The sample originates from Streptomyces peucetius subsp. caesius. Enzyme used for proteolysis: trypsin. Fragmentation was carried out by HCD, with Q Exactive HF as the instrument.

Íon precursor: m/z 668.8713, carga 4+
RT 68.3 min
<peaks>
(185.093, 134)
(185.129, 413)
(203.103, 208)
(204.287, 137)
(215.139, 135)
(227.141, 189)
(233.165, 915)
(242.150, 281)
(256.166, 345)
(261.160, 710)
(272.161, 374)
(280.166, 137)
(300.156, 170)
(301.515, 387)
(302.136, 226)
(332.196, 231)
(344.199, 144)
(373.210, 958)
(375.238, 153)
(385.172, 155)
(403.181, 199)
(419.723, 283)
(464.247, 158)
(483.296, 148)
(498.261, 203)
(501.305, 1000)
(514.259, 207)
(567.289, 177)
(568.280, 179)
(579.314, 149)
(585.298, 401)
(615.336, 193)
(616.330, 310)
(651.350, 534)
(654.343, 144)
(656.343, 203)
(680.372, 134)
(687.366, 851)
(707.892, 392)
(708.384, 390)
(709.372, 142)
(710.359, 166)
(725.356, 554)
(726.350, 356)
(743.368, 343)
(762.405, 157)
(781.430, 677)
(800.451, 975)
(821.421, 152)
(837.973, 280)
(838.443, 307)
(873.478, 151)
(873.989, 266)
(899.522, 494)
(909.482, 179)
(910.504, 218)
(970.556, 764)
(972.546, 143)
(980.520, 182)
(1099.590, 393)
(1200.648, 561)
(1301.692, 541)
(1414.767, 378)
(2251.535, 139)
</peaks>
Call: SALQNAASIAALFLTTEAVIADKPEK - near certain
PTMs: none
Molecular formula: C119H198N30O39
Mass error: +4.8 ppm
Share of listed intensity explained: 80%
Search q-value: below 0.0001
From protein: Chaperonin GroEL (groL, A0ABY6I7C9)
Position in protein: 499-524
Taxon: Streptomyces peucetius
Observed mass: 2671.456 Da
Stretches of unproven order: S1-L3, Q4-N5, I9-A10, P24-K26
Marked peaks:
<peaks>
(185.093, 134) <int. TT-H2O>
(185.129, 413) <int. AL>
(203.103, 208) <int. TT>
(204.287, 137) <?>
(215.139, 135) <int. LT>
(227.141, 189) <?>
(233.165, 915) <int. LF-CO>
(242.150, 281) <y4-H2O^2>
(256.166, 345) <int. IAA>
(261.160, 710) <int. LF>
(272.161, 374) <b3>
(280.166, 137) <?>
(300.156, 170) <y5-NH3^2>
(301.515, 387) <?>
(302.136, 226) <int. TEA>
(332.196, 231) <int. ALF>
(344.199, 144) <?>
(373.210, 958) <y3>
(375.238, 153) <?>
(385.172, 155) <?>
(403.181, 199) <int. TTEA>
(419.723, 283) <?>
(464.247, 158) <?>
(483.296, 148) <y4-H2O>
(498.261, 203) <?>
(501.305, 1000) <y4>
(514.259, 207) <b5>
(567.289, 177) <b6-H2O>
(568.280, 179) <b6-NH3>
(579.314, 149) <?>
(585.298, 401) <b6>
(615.336, 193) <?>
(616.330, 310) <y5>
(651.350, 534) <y12^2>
(654.343, 144) <?>
(656.343, 203) <b7>
(680.372, 134) <?>
(687.366, 851) <y6>
(707.892, 392) <y13^2>
(708.384, 390) <?>
(709.372, 142) <?>
(710.359, 166) <?>
(725.356, 554) <b8-H2O>
(726.350, 356) <b8-NH3>
(743.368, 343) <b8>
(762.405, 157) <?>
(781.430, 677) <y14^2>
(800.451, 975) <y7>
(821.421, 152) <?>
(837.973, 280) <y15^2>
(838.443, 307) <b9-H2O>
(873.478, 151) <y16^2>
(873.989, 266) <?>
(899.522, 494) <y8>
(909.482, 179) <b10-H2O>
(910.504, 218) <?>
(970.556, 764) <y9>
(972.546, 143) <?>
(980.520, 182) <b11-H2O>
(1099.590, 393) <y10>
(1200.648, 561) <y11>
(1301.692, 541) <y12>
(1414.767, 378) <y13>
(2251.535, 139) <?>
</peaks>